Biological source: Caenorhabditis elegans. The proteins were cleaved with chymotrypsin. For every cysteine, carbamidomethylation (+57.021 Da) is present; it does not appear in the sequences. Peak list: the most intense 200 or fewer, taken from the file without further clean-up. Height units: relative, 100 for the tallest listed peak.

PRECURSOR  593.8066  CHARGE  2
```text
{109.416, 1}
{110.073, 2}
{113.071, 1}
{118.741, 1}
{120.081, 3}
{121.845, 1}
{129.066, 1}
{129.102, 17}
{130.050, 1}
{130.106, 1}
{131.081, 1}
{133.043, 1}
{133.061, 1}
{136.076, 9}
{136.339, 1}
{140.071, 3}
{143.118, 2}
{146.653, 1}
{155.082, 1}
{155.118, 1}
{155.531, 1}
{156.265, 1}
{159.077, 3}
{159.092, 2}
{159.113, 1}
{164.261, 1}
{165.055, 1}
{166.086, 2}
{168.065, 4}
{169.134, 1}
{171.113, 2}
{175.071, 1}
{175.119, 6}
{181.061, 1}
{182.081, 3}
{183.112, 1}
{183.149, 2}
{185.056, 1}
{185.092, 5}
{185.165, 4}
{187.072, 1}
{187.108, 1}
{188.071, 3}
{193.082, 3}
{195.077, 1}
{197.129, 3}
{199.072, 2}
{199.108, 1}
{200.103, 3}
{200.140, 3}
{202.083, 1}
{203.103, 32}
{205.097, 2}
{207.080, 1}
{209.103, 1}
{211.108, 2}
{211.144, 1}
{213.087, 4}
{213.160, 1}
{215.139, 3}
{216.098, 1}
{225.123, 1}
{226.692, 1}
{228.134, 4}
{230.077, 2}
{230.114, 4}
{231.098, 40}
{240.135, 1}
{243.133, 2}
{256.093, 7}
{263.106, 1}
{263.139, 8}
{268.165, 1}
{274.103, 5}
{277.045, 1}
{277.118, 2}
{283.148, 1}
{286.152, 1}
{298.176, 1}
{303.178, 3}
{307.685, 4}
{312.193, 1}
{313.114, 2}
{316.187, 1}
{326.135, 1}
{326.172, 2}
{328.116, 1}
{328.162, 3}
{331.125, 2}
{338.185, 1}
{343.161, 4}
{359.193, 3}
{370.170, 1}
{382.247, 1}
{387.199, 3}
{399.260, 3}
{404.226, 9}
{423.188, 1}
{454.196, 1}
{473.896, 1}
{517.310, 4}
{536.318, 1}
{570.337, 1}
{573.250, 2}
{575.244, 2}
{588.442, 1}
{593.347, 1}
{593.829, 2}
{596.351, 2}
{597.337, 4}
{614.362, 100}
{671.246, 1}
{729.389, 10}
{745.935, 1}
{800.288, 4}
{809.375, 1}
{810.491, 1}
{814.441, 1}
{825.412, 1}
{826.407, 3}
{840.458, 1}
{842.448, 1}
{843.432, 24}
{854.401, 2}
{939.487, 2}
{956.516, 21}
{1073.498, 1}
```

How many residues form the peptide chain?
It contains 10 residues.

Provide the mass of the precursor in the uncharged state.
The value is 1185.599 Da, the product of (m/z − 1.00728) and 2.

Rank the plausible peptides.
#1 TELNDPITQR, probability 99%

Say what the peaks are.
175.119 y1 | 303.178 y2 | 404.226 y3 | 517.310 y4 | 614.362 y5 | 307.685 y5++ | 729.389 y6 | 843.432 y7 | 956.516 y8 | 231.098 b2 | 573.250 b5 | 286.152 y2-NH3 | 387.199 y3-NH3 | 596.351 y5-H2O | 597.337 y5-NH3 | 826.407 y7-NH3 | 939.487 y8-NH3 | 213.087 b2-H2O | 326.172 b3-H2O | 203.103 a2 | 316.187 a3 | 183.149 internal PI-CO | 197.129 internal IT-H2O | 200.140 internal LN-CO | 202.083 internal ND-CO | 211.144 internal PI | 215.139 internal IT | 225.123 internal EL-H2O | 228.134 internal LN | 230.077 internal ND | 230.114 internal TQ | 243.133 internal EL | 312.193 internal PIT | 343.161 internal LND

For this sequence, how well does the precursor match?
-0.3 ppm, based on a calculated m/z of 593.8068.

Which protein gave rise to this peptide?
Lysine--tRNA ligase (kars-1, Q22099), residues 480 to 489.